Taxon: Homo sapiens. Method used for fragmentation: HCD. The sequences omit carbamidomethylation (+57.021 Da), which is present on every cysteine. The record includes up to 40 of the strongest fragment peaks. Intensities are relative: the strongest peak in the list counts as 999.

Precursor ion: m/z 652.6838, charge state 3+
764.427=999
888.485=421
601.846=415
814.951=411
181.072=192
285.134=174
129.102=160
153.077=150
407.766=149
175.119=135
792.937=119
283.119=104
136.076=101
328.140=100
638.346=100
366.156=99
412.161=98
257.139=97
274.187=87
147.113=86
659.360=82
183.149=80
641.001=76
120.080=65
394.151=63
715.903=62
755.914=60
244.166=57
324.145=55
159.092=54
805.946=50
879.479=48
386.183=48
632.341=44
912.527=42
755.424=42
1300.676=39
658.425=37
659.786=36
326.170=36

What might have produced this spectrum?
[Carbamyl]-HFTPLDSSVDRVGLITR - confident

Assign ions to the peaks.
  120.080 Imm-F
  153.077 a1
  175.119 y1
  181.072 b1
  326.170 internal PLD
  328.140 b2
  407.766 y7 2+
  601.846 y11 2+
  658.425 y6
  659.360 y12 2+
  715.903 y13 2+
  755.424 y14-H2O 2+
  755.914 y14-NH3 2+
  764.427 y14 2+
  805.946 y15-H2O 2+
  814.951 y15 2+
  879.479 y16-H2O 2+
  888.485 y16 2+
  912.527 y8-NH3
  1300.676 y12-NH3

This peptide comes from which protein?
Nitric oxide synthase-interacting protein (NOSIP, Q9Y314), residues 201 to 217.

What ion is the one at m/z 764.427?
Peak at m/z 764.427, assigned y14 2+: the last 14 residues (PLDSSVDRVGLITR), charge 2+.

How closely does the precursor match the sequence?
The deviation from the calculated m/z of 652.6814 is +3.6 ppm.